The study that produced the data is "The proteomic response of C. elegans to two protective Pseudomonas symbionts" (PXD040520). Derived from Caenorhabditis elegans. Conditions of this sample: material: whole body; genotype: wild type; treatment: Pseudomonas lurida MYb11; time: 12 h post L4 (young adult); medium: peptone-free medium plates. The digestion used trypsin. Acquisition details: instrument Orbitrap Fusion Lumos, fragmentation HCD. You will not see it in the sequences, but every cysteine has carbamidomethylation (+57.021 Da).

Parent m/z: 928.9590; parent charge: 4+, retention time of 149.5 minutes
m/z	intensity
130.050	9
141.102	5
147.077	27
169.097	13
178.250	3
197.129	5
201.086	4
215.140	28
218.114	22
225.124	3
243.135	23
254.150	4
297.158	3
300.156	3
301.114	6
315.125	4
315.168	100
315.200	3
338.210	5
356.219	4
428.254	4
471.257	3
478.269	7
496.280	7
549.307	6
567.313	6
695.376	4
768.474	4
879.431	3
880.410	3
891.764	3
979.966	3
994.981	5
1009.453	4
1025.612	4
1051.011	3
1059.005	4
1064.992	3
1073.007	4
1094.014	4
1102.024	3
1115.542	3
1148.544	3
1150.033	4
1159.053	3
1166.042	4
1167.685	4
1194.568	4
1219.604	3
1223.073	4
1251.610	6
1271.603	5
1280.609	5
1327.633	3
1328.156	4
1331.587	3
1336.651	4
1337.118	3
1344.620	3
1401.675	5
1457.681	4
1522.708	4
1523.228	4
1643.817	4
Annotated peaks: 147.08: y1 +Q | 218.11: y2 +A | 315.17: y3 +P | 428.25: y4 +I | 243.14: b2 +EI | 356.22: b3 +L | 1059.01: b20^2 | 1115.54: b21^2 +I | 1336.65: b25^2 | 130.05: y1-NH3 | 201.09: y2-NH3 | 297.16: y3-H2O | 225.12: b2-H2O | 338.21: b3-H2O | 496.28: b5-H2O | 567.31: b6-H2O | 695.38: b7-H2O | 1271.60: b24-NH3^2 | 1327.63: b25-H2O^2 | 1328.16: b25-NH3^2 | 215.14: a2 | 141.10: internal PA-CO | 169.10: internal PA | 300.16: internal GEI | 301.11: internal DGQ
Candidates:
1. EILGTAQSVGCTIDGQHPHDIIESIANGEIEIPAQ (good)
Modifications: only the fixed ones
Molecular formula: C158H254N44O57S
Precursor mass error: +0.5 ppm
Matched intensity: 67%
Protein: Large ribosomal subunit protein uL11 (rpl-12, P61866)
Precursor neutral mass: 3711.807 Da
Order not shown by the fragments: E1-I2, G4-D20, I22-I25, A26-E31